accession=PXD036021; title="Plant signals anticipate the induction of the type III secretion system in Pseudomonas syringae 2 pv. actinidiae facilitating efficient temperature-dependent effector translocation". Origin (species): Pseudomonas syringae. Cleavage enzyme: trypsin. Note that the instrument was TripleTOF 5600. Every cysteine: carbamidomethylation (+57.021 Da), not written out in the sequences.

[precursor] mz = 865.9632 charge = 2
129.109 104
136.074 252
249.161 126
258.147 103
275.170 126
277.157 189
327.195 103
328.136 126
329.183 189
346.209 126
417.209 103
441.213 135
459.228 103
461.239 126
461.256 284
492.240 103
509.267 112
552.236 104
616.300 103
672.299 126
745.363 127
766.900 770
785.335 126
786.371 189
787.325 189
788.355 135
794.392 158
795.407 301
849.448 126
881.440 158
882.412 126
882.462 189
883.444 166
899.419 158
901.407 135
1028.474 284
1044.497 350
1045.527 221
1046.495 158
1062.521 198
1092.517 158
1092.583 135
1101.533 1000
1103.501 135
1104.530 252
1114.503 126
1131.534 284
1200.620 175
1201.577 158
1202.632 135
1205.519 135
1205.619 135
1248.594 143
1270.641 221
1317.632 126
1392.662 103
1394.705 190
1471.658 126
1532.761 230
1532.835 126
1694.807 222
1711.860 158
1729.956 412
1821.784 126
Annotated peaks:
y2-NH3	258.147
y2	275.170
y3	461.256
y12^2	766.900
y6	849.448
b8	882.462
y9	1205.619
y10-NH3	1317.632
y12	1532.761
Shortlist:
1) VVPTEIENFQIWQK | 90%
Modified residues: none; Theoretical neutral mass: 1729.9039 Da; Precursor error: +4.6 ppm; Explained intensity: 17%; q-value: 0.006; Observed mass: 1729.912 Da; Order taken from the database: P3-E5, I6-N8, F9-I11, Q13-K14